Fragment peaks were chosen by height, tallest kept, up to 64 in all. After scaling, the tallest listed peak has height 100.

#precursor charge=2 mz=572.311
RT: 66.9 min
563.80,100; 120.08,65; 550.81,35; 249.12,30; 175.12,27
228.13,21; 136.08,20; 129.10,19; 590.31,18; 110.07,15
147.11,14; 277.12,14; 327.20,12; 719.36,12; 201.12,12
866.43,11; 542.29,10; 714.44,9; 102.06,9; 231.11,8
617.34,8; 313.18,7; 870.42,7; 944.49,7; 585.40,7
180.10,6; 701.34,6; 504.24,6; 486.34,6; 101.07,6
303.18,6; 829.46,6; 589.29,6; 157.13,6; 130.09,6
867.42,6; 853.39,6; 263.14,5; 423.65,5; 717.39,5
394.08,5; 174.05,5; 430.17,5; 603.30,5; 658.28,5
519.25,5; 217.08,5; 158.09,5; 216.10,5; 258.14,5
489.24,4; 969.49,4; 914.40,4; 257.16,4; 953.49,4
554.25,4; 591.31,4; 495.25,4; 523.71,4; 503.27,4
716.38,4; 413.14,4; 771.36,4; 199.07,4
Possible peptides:
* KEGLNNDVVR (prob. 99%)
Molecular formula: C47H82N16O17; Calculated monoisotopic mass: 1142.6044 Da; Matched intensity: 28%; Backbone bonds with an ion: 7 of 9; Protein: Uncharacterized HTH-type transcriptional regulator YdcI (ydcI, P77171); Protein positions: 95-104; Observed mass: 1142.607 Da; Stretches of unproven order: K1-E2, N6-D7
Marked peaks: immonium E at 102.06, y1-NH3 at 158.09, y1 at 175.12, y2-NH3 at 257.16, b2 at 258.14, b5-NH3++ at 263.14, b5 at 542.29, prec-NH3++ at 563.80, y6 at 716.38, b7 at 771.36, y7 at 829.46, b8-NH3 at 853.39, b8 at 870.42, b9 at 969.49

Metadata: Proteolytic enzyme: trypsin. The technique used to fragment the peptides was HCD.